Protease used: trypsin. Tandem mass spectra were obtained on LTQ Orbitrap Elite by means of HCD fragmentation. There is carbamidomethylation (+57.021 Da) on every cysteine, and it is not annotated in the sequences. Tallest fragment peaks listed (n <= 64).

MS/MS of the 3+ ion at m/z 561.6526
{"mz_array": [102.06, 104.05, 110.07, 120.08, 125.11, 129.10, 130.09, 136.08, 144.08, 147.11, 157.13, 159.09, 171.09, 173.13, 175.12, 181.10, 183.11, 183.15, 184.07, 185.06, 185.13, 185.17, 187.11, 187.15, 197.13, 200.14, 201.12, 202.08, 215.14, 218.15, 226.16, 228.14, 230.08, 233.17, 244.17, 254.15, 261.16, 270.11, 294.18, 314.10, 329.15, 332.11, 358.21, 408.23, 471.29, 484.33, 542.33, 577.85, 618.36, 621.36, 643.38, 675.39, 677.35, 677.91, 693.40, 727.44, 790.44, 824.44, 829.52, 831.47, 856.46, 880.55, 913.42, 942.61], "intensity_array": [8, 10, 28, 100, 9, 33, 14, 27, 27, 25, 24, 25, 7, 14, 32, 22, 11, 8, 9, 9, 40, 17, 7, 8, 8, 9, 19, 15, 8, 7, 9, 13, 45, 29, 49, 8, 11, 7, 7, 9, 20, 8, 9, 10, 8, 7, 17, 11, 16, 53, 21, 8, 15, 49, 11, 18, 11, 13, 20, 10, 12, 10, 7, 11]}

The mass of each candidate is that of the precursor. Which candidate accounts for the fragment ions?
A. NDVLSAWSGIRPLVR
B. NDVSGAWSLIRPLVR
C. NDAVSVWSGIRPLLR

The answer is NDVLSAWSGIRPLVR, option A.

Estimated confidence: confident
Annotated peaks:
159.09  imm(W)
175.12  y1
202.08  a2
230.08  b2
329.15  b3
484.33  y4
542.33  y9²⁺
577.85  y10²⁺
621.36  y11²⁺
677.91  y12²⁺
727.44  y13²⁺
880.55  y8-NH3